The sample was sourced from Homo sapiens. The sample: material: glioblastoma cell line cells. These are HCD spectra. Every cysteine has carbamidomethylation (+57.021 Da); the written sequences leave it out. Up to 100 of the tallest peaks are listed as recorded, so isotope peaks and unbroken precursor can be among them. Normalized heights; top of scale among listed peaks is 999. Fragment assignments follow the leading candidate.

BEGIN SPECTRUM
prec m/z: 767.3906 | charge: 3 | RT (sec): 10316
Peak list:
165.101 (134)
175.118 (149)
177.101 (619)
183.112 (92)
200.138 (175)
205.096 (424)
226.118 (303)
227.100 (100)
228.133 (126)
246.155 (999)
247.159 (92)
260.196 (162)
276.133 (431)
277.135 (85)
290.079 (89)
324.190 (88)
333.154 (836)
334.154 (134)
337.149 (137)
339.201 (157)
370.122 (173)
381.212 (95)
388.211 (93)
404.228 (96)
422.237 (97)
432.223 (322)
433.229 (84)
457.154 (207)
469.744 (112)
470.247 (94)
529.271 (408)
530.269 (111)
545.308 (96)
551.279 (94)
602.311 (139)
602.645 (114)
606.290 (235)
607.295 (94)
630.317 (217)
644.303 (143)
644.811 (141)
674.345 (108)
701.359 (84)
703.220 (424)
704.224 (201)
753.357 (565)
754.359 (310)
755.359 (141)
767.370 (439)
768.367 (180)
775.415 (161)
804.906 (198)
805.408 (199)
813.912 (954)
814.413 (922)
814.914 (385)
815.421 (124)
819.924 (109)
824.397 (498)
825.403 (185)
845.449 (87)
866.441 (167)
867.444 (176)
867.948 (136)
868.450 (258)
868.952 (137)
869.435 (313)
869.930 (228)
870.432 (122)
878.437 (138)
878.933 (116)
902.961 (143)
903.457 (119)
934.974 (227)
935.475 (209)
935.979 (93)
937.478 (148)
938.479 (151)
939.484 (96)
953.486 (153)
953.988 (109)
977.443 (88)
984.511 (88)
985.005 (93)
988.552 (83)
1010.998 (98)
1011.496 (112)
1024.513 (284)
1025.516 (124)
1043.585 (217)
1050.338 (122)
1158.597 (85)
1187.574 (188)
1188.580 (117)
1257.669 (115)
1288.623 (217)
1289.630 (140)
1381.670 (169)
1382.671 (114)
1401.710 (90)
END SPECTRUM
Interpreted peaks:
175.118,y1
246.155,y2
529.271,y5
630.317,y6
824.397,y8
937.478,y9
1024.513,y10
1187.574,y11
1288.623,y12
1401.710,y13
701.359,y13²⁺
813.912,y15²⁺
878.437,y16²⁺
984.511,y18²⁺
205.096,b2
333.154,b3
432.223,b4
545.308,b5
674.345,b6
934.974,b17²⁺
804.906,y15-H2O²⁺
869.435,y16-H2O²⁺
177.101,a2
404.228,a4
200.138,int QV-CO
226.118,int PQ
227.100,int EP
228.133,int QV
276.133,int FQ
339.201,int PQL
247.159,y2 13C
277.135,int FQ 13C
334.154,b3 13C
433.229,b4 13C
805.408,y15-H2O²⁺ 13C
814.413,y15²⁺ 13C
814.914,y15²⁺ 13C2
815.421,y15²⁺ 13C3
825.403,y8 13C
869.930,y16-H2O²⁺ 13C
870.432,y16-H2O²⁺ 13C2
878.933,y16²⁺ 13C
935.475,b17²⁺ 13C
935.979,b17²⁺ 13C2
938.479,y9 13C
939.484,y9 13C2
985.005,y18²⁺ 13C
1025.516,y10 13C
1188.580,y11 13C
1289.630,y12 13C
Likeliest peptide: GFQVLEPQLTYSIGHTPADAR - 99%
Modified residues: none
Monoisotopic mass: 2299.1597 Da
Matched intensity: 62%
Backbone bonds with an ion: 16 of 20
Protein match: NAD(P)H dehydrogenase [quinone] 1 (NQO1, P15559)
Position in protein: 181-201
Species: Homo sapiens
Precursor neutral mass: 2299.150 Da